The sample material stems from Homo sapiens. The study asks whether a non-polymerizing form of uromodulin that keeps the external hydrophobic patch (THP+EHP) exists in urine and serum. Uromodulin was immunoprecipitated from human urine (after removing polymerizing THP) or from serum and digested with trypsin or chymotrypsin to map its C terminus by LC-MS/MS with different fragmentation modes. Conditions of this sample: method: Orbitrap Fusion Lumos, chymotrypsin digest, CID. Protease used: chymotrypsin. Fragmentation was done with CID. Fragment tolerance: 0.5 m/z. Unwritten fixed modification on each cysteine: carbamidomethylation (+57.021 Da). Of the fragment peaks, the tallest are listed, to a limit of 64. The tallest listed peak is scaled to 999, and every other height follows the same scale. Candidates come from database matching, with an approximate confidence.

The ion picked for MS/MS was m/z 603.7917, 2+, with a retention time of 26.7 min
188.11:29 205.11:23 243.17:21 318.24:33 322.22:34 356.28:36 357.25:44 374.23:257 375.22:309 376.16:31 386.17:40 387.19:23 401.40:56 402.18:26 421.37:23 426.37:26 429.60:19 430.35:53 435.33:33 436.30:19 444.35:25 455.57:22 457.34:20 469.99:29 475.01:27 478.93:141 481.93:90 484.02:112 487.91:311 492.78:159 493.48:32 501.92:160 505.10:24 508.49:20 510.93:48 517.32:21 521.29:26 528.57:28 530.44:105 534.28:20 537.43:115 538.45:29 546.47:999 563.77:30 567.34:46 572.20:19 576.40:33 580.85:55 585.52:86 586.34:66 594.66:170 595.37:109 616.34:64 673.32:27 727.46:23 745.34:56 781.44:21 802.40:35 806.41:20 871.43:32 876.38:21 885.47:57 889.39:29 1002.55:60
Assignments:
m/z 205.11: y1 +W
m/z 318.24: y2 +I
m/z 806.41: y7
m/z 481.93: y8 2+ +R
m/z 546.47: y9 2+ +E
m/z 616.34: b5
m/z 745.34: b6 +E
m/z 802.40: b7 +G
m/z 889.39: b8 +S
m/z 1002.55: b9 +I
m/z 501.92: b9 2+
m/z 537.43: y9-H2O 2+
m/z 727.46: b6-H2O
m/z 871.43: b8-H2O
m/z 492.78: b9-H2O 2+
m/z 594.66: precursor-H2O 2+
Ranking:
- DERSKEGSIW [0.99]
Chemical formula: C51H79N15O19
Monoisotopic mass: 1205.5677 Da
Backbone bonds with an ion: 8 of 9
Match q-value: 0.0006
Protein match: Vesicular integral-membrane protein VIP36 (LMAN2, Q12907)
Species: Homo sapiens
Measured neutral mass: 1205.569 Da
Peptide ends: one end was not made by the enzyme
Order taken from the database: S4-K5